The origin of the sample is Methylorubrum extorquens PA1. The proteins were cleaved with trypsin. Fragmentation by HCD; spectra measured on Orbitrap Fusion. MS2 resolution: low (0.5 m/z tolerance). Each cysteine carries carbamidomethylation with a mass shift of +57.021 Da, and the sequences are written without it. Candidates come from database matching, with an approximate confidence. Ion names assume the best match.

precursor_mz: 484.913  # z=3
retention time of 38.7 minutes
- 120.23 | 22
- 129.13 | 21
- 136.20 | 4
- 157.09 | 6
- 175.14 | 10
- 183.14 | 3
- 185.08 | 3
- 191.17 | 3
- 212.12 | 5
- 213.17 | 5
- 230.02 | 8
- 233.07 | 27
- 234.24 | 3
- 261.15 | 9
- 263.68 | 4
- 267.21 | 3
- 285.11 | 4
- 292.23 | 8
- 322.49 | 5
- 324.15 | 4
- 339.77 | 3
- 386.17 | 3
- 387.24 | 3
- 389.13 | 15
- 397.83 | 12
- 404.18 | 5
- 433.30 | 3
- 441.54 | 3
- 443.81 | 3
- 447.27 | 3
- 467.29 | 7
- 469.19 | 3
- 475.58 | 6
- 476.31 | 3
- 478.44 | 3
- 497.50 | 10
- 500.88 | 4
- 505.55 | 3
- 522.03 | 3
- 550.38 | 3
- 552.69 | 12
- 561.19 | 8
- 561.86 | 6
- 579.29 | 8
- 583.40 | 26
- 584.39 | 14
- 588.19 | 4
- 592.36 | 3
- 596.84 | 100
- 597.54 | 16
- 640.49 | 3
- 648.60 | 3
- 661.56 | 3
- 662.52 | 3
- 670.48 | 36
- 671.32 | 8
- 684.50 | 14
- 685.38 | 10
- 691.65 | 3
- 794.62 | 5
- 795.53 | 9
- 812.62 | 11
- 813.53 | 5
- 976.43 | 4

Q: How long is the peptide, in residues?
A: The peptide has 12 residues.

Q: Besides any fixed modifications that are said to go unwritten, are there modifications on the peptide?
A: None.

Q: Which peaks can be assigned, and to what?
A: 120.23 [imm. F], 157.09 [y1-H2O], 175.14 [y1], 233.07 [a2], 261.15 [b2], 404.18 [y6 2+], 478.44 [y3], 497.50 [y8 2+], 561.19 [y9 2+], 596.84 [y10 2+], 670.48 [y11 2+]

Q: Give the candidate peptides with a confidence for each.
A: LFAQGEEAERFR
Assignment confidence: high, 99%